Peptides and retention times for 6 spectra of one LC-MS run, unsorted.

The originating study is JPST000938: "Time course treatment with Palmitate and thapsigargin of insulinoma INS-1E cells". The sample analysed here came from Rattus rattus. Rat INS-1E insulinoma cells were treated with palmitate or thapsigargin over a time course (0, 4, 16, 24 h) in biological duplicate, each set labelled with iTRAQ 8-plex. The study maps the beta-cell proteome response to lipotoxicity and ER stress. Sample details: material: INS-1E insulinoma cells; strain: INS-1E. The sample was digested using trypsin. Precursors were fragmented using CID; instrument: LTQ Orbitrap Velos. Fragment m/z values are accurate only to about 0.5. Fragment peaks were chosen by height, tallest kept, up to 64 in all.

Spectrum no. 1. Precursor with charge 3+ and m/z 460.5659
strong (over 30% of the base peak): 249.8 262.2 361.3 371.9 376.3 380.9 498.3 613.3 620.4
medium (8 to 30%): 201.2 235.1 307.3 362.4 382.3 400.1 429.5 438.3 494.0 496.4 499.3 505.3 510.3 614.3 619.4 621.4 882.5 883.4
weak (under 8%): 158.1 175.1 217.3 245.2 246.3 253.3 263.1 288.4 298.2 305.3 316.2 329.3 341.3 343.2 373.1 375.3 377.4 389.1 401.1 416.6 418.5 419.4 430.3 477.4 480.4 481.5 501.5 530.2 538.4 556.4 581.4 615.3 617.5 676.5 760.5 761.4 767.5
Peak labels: 620.4 (b3), 361.3 (y3), 498.3 (y4), 380.9 (y6(2+)), 371.9 (y6-H2O(2+)), 249.8 (y4(2+)), 613.3 (y5), 376.3 (b1), 262.2 (y2), 505.3 (b2), 510.3 (b6(2+)), 882.5 (b5), 621.4 (b3 M+1), 429.5 (y7-H2O(2+)), 362.4 (y3 M+1), 307.3 (y5(2+)), 499.3 (y4 M+1), 614.3 (y5 M+1), 883.4 (b5 M+1), 438.3 (y7(2+)), 494.0 (y8-H2O(2+)), 175.1 (y1), 767.5 (b4), 343.2 (y3-H2O), 245.2 (y2-NH3), 760.5 (y6), 477.4 (a2), 377.4 (b1 M+1)
ID: [iTRAQ8plex]-AEDFDHVSR (99%)
Elution time: 25.9 minutes

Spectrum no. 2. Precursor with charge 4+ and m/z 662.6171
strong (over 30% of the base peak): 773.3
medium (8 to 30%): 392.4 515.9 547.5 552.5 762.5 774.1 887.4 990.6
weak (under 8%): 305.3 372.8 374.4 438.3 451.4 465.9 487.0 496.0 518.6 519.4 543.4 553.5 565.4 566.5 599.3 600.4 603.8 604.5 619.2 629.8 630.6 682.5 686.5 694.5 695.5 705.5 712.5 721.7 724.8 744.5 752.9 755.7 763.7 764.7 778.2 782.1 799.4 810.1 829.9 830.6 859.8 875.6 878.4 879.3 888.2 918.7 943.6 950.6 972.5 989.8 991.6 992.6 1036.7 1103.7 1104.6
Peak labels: 773.3 (y10(2+)), 515.9 (y10(3+)), 887.4 (y12(2+)), 990.6 (b7), 762.5 (b5), 552.5 (b8(2+)), 392.4 (b1), 547.5 (y6(2+) or y2-H2O), 991.6 (b7 M+1), 565.4 (y2), 1103.7 (b8), 604.5 (b3), 721.7 (b11(2+)), 763.7 (b5 M+1), 1104.6 (b8 M+1), 778.2 (b12(2+)), 712.5 (b11-H2O(2+)), 694.5 (y3), 451.4 (y1), 724.8 (y9(2+)), 875.6 (b6), 705.5 (b4), 465.9 (y5(2+)), 695.5 (y3 M+1), 566.5 (y2 M+1)
ID: [iTRAQ8plex]-SPDTGLDLPQLLYHVENK[iTRAQ8plex] (99%)
Elution time: 58.3 minutes

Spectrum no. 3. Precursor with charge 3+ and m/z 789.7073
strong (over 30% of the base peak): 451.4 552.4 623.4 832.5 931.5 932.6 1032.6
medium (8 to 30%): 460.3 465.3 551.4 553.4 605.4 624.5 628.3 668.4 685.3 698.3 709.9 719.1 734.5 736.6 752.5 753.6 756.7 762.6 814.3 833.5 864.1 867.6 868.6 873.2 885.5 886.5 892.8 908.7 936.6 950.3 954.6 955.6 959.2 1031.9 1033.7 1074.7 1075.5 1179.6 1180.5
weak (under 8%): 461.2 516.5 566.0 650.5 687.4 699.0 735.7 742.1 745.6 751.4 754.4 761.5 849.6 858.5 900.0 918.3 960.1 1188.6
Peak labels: 931.5 (b5), 552.4 (y2), 623.4 (y3), 451.4 (y1), 1032.6 (b6), 932.6 (b5 M+1), 832.5 (b4), 959.2 (b14(2+)), 908.7 (b13(2+)), 719.1 (y10(2+)), 1179.6 (b7), 954.6 (y6), 752.5 (y4), 873.2 (b12(2+)), 465.3 (b1), 867.6 (y5), 1180.5 (b7 M+1), 624.5 (y3 M+1), 668.4 (y9(2+)), 685.3 (b3), 553.4 (y2 M+1), 936.6 (y6-H2O), 1033.7 (b6 M+1), 628.3 (b2), 734.5 (y4-H2O), 864.1 (b12-H2O(2+)), 605.4 (y3-H2O), 833.5 (b4 M+1), 753.6 (y4 M+1), 698.3 (b9-H2O(2+)), 868.6 (y5 M+1), 551.4 (y7(2+)), 955.6 (y6 M+1), 849.6 (y5-H2O), 1188.6 (y8), 735.7 (y4-H2O M+1), 742.1 (b10-H2O(2+))
ID: [iTRAQ8plex]-C[Carbamidomethyl]YGFVTM[Oxidation]SM[Oxidation]SDEATK[iTRAQ8plex] (99%)
Elution time: 41.4 minutes

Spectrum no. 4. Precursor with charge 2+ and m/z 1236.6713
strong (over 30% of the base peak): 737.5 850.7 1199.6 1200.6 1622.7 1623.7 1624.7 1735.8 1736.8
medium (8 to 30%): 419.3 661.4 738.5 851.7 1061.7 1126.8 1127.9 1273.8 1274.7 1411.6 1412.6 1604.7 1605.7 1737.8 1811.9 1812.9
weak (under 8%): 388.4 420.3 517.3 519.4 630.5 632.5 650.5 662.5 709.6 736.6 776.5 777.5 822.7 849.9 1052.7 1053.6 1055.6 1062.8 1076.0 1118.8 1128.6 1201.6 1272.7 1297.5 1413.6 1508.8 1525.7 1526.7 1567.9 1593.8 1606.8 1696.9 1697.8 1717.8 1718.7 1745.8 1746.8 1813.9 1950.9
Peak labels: 1622.7 (y13), 1623.7 (y13 M+1), 737.5 (b1), 1199.6 (y9), 850.7 (b2), 1735.8 (y14), 1200.6 (y9 M+1), 1736.8 (y14 M+1), 661.4 (y5), 1811.9 (b10), 1273.8 (b6), 1411.6 (y11), 1412.6 (y11 M+1), 1812.9 (b10 M+1), 419.3 (y3), 738.5 (b1 M+1), 851.7 (b2 M+1), 1061.7 (b4), 1274.7 (b6 M+1), 1604.7 (y13-H2O), 776.5 (y6), 662.5 (y5 M+1), 822.7 (a2), 1508.8 (y12-NH3), 1718.7 (y14-H2O M+1), 1717.8 (y14-H2O), 1062.8 (b4 M+1), 1525.7 (y12), 1297.5 (y10-NH3), 777.5 (y6 M+1), 709.6 (a1), 1696.9 (b9), 1052.7 (y8), 1526.7 (y12 M+1), 1567.9 (b8), 1053.6 (y8 M+1), 1697.8 (b9 M+1), 420.3 (y3 M+1)
ID: [iTRAQ8plex]-K[iTRAQ8plex]IPNPDFFEDLEPFR (99%)
Elution time: 59.6 minutes

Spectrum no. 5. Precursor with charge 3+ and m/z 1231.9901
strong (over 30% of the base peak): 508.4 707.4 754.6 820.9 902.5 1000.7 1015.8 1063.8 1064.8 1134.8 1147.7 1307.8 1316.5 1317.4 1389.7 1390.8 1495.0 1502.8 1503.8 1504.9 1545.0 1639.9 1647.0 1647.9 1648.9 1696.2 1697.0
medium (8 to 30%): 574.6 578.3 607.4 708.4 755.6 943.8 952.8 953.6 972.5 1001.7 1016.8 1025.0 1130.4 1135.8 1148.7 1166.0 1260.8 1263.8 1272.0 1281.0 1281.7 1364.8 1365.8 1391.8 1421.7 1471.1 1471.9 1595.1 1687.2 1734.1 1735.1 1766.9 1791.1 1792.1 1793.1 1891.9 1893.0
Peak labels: 707.4 (b4), 1647.9 (y13 M+1), 1063.8 (y7), 1647.0 (y13), 1389.7 (b10), 1502.8 (b11), 1316.5 (b22(2+)), 1064.8 (y7 M+1), 1503.8 (b11 M+1), 1000.7 (b7), 1134.8 (y8), 754.6 (y4), 508.4 (y2), 1390.8 (b10 M+1), 1147.7 (b8), 1639.9 (b12), 1364.8 (y10 or b23(2+)), 578.3 (b3), 1471.1 (b25(2+)), 708.4 (b4 M+1), 1792.1 (y15 M+1), 1130.4 (b18(2+)), 1791.1 (y15), 1135.8 (y8 M+1), 1001.7 (b7 M+1), 1148.7 (b8 M+1), 1281.0 (b21(2+)), 1025.0 (b16(2+)), 952.8 (b14(2+)), 1166.0 (b19(2+)), 607.4 (y3), 755.6 (y4 M+1), 1260.8 (b9), 574.6 (b8(2+)), 1263.8 (y9), 1735.1 (y14 M+1), 1421.7 (b24(2+)), 943.8 (b14-H2O(2+)), 1734.1 (y14)
ID: [iTRAQ8plex]-GSEEPPVFLEIHYTGSPNATEAPLVFVGK[iTRAQ8plex] (99%)
Elution time: 60.2 minutes

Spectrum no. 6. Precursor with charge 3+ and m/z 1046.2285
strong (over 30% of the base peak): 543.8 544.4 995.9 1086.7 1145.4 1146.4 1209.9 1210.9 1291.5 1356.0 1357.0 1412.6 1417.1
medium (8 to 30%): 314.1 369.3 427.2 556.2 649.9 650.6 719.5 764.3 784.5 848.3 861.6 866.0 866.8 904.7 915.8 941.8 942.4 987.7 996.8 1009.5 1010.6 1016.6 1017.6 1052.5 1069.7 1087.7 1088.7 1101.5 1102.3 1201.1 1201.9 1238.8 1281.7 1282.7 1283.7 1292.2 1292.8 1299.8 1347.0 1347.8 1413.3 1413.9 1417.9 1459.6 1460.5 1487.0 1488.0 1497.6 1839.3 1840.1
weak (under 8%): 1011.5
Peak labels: 1291.5 (y19(2+)), 1145.4 (y17(2+)), 1356.0 (y20(2+)), 1209.9 (y18(2+)), 995.9 (y14(2+)), 1086.7 (y9), 543.8 (y9(2+)), 1412.6 (y21(2+)), 1087.7 (y9 M+1), 556.2 (b5), 427.2 (b4), 314.1 (b3), 1281.7 (y11-NH3), 915.8 (y13(2+)), 1101.5 (y16(2+)), 866.0 (y12(2+)), 1052.5 (y15(2+)), 649.9 (y11(2+)), 369.3 (y3), 719.5 (b6), 1347.0 (y20-H2O(2+)), 1282.7 (y11-NH3 M+1), 848.3 (b7), 1069.7 (y9-NH3), 987.7 (y8), 784.5 (y6-NH3)
ID: [Acetyl]-AAELEYESVLC[Carbamidomethyl]VK[iTRAQ8plex]PDVSVYRIPPR (99%)
Elution time: 57.4 minutes